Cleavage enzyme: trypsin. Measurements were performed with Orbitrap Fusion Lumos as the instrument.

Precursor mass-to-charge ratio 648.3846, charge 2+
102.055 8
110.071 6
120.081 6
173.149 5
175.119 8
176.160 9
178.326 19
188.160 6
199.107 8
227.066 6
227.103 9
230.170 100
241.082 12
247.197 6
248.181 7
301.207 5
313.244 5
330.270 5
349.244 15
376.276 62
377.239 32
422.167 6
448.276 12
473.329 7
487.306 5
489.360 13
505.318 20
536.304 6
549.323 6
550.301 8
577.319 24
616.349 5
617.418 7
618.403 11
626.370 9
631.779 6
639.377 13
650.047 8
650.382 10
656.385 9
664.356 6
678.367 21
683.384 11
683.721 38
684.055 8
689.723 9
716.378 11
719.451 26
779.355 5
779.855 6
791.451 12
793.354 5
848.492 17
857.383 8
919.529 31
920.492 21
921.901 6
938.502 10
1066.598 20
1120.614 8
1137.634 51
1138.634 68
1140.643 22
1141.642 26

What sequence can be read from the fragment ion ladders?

Converting the precursor at m/z 648.3846 (2+) to neutral mass gives 1294.755 Da.

y series, read from the C-terminus, starting from water plus a proton (19.018):
y1 376.276: +357.258 = K(+229.16)
y2 505.318: +129.042 = E
y3 618.403: +113.085 = L/I
y4 719.451: +101.048 = T
y5 848.492: +129.041 = possibly E
y6 919.529: +71.037 = A
Subtract the last y ion from the whole peptide (MH+): 376.23 = F with the terminal +229.16

The b ladder begins at 1.007 (a proton) and is read from the N-terminus:
b1 377.239: +376.232 = F with the terminal +229.16
b2 448.276: +71.037 = A
b3 577.319: +129.043 = possibly E
b4 678.367: +101.048 = T
b5 791.451: +113.084 = L/I
b6 920.492: +129.041 = E
Final b -> MH+ less water: 357.26 = K(+229.16)

Together the steps give (+229.16)-FA(129.043 Da)TLEK(+229.16), with each open stretch written as its mass. I and L are not distinguished.

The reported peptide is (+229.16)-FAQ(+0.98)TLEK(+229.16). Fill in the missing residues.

129.043: Q(+0.98), 129.043 by calculation
Peptide mass: 1294.754 Da (calculated).

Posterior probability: 99%
Assigned peaks: 376.276 -> y1, 505.318 -> y2, 618.403 -> y3, 719.451 -> y4, 848.492 -> y5, 919.529 -> y6, 377.239 -> b1, 448.276 -> b2, 577.319 -> b3, 678.367 -> b4, 791.451 -> b5, 920.492 -> b6, 487.306 -> y2-H2O, 349.244 -> a1, 549.323 -> a3, 639.377 -> prec-H2O²⁺, 102.055 -> imm(E), 120.081 -> imm(F), 230.170 -> intact tag